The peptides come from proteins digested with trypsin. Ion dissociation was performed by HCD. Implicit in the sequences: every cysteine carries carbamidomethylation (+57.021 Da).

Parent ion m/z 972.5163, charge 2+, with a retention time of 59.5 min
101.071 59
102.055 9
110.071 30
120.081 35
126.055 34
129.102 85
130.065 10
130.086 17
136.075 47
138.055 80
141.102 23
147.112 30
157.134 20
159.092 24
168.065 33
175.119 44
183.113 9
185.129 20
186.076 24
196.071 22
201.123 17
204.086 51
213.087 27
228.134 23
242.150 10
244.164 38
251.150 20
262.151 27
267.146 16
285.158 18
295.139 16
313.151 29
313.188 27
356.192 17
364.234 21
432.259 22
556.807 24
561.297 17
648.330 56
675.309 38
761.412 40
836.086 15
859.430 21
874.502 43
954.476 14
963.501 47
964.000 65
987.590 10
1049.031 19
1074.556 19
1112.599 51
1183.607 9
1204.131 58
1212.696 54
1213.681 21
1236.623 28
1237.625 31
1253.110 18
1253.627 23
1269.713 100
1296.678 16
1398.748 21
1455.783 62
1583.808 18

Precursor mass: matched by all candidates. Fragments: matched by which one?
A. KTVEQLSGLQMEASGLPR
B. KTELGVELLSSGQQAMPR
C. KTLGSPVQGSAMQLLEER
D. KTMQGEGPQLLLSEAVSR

Selected: D, KTMQGEGPQLLLSEAVSR. b and y ions matched: 1 for A, 2 for B, 2 for C and 16 for D.

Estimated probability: 99%
Fragment ions: y12 at 1269.713 | prec-NH3²⁺ at 964.000 | y14 at 1455.783 | imm(Q) at 101.071 | y6 at 648.330 | y11 at 1212.696 | prec-H2O²⁺ at 963.501 | y1 at 175.119 | y8 at 874.502 | y7 at 761.412 | b6 at 675.309 | y2 at 262.151 | y4 at 432.259 | y13 at 1398.748 | b15 at 1583.808 | y5 at 561.297 | b12 at 1296.678 | y9 at 987.590 | imm(E) at 102.055 | b11 at 1183.607